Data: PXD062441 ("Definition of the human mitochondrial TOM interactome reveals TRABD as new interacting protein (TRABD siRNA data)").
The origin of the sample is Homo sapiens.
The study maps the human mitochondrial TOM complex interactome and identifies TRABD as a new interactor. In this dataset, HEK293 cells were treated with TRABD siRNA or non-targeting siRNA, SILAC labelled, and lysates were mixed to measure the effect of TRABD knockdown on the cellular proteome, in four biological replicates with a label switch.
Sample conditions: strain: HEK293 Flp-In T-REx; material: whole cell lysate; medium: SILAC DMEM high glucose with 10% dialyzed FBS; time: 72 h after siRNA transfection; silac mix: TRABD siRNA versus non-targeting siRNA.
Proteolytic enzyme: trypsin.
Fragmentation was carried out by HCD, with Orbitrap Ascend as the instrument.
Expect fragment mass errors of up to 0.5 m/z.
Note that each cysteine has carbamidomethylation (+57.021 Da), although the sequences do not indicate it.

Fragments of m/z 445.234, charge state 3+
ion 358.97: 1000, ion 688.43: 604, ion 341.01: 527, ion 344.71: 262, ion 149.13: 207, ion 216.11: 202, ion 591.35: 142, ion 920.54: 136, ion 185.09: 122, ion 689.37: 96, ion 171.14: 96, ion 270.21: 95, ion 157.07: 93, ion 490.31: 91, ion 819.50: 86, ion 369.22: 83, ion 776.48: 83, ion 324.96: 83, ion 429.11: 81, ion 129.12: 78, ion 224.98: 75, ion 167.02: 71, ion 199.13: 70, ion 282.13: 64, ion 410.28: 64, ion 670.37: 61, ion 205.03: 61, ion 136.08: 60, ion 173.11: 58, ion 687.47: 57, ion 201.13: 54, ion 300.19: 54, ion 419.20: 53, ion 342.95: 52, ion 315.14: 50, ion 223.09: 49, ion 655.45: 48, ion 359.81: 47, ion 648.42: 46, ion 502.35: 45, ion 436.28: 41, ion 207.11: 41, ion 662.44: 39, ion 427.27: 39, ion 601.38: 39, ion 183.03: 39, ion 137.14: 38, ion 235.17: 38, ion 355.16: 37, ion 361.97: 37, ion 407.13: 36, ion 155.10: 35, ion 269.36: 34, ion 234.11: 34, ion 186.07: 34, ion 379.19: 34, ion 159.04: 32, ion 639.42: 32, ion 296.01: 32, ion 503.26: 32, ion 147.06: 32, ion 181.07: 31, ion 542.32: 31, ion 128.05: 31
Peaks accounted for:
y1 +R[Label:13C(6)15N(4)] 185.09
y2 +P 282.13
y3 +H 419.20
y4 +A 490.31
y5 +T 591.35
y6 +P 688.43
y6++ 344.71
y7 +M 819.50
y7++ 410.28
y8 +T 920.54
y9+++ +V 341.01
b2 +TN 216.11
y6-H2O 670.37
b2-NH3 199.13
y6 isotope 689.37
Sequences that fit:
  TNVVTMPTAHPR[Label:13C(6)15N(4)] (very strong, 99%)
Modified residues: a heavy SILAC label on R12; Molecular formula: C50[13C]6H94N14[15N]4O17S; Calculated monoisotopic mass: 1332.6848 Da; Explained intensity: 42%; Bond coverage: 10 of 11; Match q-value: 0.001; Protein: Treacle protein (TCOF1, Q13428); Residues: 1019-1030; Protein's organism: Homo sapiens; Precursor neutral mass: 1332.680 Da; Residues whose order the peaks leave open: T1-N2